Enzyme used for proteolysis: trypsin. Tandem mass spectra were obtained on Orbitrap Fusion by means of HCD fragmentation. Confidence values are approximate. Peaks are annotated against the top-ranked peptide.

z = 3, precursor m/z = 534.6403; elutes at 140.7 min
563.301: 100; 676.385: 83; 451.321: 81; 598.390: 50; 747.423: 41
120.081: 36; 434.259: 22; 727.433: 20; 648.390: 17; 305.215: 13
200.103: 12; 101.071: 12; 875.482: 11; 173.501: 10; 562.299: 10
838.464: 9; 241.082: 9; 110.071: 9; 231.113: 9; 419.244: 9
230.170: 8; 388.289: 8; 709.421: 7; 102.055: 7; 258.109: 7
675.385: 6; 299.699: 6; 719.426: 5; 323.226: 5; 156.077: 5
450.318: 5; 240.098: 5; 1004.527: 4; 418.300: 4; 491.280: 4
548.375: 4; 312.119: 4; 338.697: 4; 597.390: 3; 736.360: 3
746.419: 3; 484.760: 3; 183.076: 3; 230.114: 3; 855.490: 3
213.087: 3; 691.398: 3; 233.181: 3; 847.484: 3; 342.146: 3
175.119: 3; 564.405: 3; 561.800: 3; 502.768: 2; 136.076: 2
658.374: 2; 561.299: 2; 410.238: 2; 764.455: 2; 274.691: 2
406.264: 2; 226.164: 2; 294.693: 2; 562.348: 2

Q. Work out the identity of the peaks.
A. 451.32 y1 +K[TMTpro], 226.16 y1^2+, 598.39 y2 +F, 299.70 y2^2+, 727.43 y3 +E, 855.49 y4 +Q, 434.26 b1 +[TMTpro]-Q[Deamidated], 563.30 b2 +E, 676.39 b3 +I, 747.42 b4 +A, 875.48 b5 +Q, 1004.53 b6 +E, 709.42 y3-H2O, 838.46 y4-NH3, 419.24 y4-H2O^2+, 658.37 b3-H2O, 406.26 a1, 648.39 a3, 719.43 a4, 847.48 a5, 200.10 int(AQ), 230.11 int(QE-CO), 240.10 int(QE-H2O), 258.11 int(QE), 101.07 immonium Q, 102.06 immonium E, 120.08 immonium F, 305.22 cleaved tag

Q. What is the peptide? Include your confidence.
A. [TMTpro]-Q[Deamidated]EIAQEFK[TMTpro], 0.99

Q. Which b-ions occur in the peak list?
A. b1, b2, b3, b4, b5 and b6.

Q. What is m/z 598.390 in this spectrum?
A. m/z 598.390 is labelled y2, which refers to the last 2 residues (FK), charge 1+.